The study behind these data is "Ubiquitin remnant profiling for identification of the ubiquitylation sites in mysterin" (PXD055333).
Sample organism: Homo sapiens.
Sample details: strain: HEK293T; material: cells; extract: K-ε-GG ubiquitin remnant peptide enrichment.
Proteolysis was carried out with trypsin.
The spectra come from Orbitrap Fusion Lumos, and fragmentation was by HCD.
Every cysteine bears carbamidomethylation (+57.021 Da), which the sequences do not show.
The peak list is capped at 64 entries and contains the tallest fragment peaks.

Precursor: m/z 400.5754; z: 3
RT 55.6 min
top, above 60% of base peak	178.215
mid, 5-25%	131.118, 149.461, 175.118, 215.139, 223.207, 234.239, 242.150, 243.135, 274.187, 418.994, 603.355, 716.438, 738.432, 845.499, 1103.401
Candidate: LQLELSK[+114.0429]VR
Confidence: almost certain
Modifications: a diglycine remnant of ubiquitin on K7
Elemental formula: C52H94N16O16
Calculated monoisotopic mass: 1198.7034 Da
Precursor mass error: +0.8 ppm
Share of listed intensity explained: 26%
Cleavages seen: 5 of 8
Organism: Homo sapiens
Observed mass: 1198.704 Da
Assigned peaks: 175.118 -> y1; 242.150 -> b2; 274.187 -> y2; 603.355 -> y4; 716.438 -> y5